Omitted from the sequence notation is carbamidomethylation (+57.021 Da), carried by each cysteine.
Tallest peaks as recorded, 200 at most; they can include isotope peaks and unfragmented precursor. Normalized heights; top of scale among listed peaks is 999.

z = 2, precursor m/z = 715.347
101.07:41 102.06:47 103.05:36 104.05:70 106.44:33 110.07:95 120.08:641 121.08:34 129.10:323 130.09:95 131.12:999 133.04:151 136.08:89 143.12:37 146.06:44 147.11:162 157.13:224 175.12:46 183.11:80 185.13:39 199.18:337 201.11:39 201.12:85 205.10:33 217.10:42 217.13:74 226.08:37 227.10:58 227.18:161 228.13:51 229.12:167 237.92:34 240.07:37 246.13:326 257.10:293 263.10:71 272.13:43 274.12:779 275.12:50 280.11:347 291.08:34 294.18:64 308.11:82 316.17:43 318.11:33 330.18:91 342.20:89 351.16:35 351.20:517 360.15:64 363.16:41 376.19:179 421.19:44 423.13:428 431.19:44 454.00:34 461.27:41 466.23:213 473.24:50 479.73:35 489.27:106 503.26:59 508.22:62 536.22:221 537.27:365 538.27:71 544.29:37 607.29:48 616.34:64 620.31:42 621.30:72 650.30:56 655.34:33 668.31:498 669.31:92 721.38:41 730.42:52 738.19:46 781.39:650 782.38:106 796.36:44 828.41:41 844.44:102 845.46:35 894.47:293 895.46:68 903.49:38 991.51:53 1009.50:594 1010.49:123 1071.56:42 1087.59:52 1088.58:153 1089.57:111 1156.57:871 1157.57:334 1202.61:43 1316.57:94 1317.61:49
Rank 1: LCFDILMADGFK
Confidence in the match: confident
PTMs: only the fixed ones
Explained intensity: 68%
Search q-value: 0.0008
Protein: Glycerol dehydrogenase (HMP0721_1095, E6MGG2)
Protein's organism: Pseudoramibacter alactolyticus
Marked peaks: {"104.05": "M immonium", "120.08": "F immonium", "121.08": "F immonium M+1", "129.10": "y1-18", "130.09": "y1-17", "133.04": "C(cam) immonium", "147.11": "y1", "199.18": "int(IL-28)", "201.12": "int(DI-28)", "205.10": "int(GF)", "227.18": "int(IL)", "229.12": "int(DI)", "246.13": "a2", "263.10": "int(FD)", "274.12": "b2", "275.12": "b2 M+1", "280.11": "int(CF-28)", "294.18": "y2", "308.11": "int(CF)", "316.17": "int(LMA)", "318.11": "int(MAD)", "342.20": "int(DIL)", "351.20": "y3", "376.19": "int(FDI)", "421.19": "b3", "423.13": "int(CFD)", "431.19": "int(LMAD)", "466.23": "y4", "473.24": "int(DILM)", "489.27": "int(FDIL)", "508.22": "a4", "536.22": "b4", "537.27": "y5", "538.27": "y5 M+1", "650.30": "y6-18", "668.31": "y6", "669.31": "y6 M+1", "781.39": "y7", "894.47": "y8", "1009.50": "y9", "1156.57": "y10", "1157.57": "y10 M+1"}

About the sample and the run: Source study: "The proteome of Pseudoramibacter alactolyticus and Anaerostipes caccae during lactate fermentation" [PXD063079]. Species in the dataset: Anaerostipes caccae and Pseudoramibacter alactolyticus. Sample conditions: material: cells; time: mid-exponential phase. The proteins were cleaved with trypsin. Mass spectrometer Q Exactive, fragmentation HCD.